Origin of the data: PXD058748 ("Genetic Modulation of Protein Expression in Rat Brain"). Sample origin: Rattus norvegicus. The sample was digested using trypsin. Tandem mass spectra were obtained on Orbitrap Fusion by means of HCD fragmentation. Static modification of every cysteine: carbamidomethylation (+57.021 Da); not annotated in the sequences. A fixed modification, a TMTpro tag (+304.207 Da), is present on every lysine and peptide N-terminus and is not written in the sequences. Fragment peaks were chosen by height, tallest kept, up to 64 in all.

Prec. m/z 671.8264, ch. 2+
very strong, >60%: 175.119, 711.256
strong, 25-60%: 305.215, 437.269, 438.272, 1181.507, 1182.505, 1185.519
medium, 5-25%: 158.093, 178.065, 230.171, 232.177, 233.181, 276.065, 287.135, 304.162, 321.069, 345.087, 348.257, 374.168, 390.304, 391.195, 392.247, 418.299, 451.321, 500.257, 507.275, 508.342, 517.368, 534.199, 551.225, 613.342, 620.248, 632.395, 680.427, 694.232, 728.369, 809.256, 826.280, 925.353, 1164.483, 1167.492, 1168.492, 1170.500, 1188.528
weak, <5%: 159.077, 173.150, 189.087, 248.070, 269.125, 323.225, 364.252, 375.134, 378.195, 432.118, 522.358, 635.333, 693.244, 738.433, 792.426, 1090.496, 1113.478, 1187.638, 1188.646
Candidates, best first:
* LVDCCSER	confident, 99%
Mods: only the fixed ones
Chemical formula: C47[13C]7H92N14[15N]2O19S2
Calculated monoisotopic mass: 1341.6342 Da
Bond coverage: 7 of 7
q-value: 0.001
Taxon: Rattus norvegicus
Observed mass: 1341.638 Da
Residues the ladder does not order: none
Fragment assignments: 175.119 = y1, 304.162 = y2, 391.195 = y3, 551.225 = y4, 711.256 = y5, 826.280 = y6, 925.353 = y7, 418.299 = b1, 517.368 = b2, 632.395 = b3, 792.426 = b4, 158.093 = y1-NH3, 287.135 = y2-NH3, 374.168 = y3-NH3, 534.199 = y4-NH3, 693.244 = y5-H2O, 694.232 = y5-NH3, 809.256 = y6-NH3, 390.304 = a1, 248.070 = int(CS), 276.065 = int(DC), 321.069 = int(CC), 375.134 = int(VDC), 305.215 = whole tag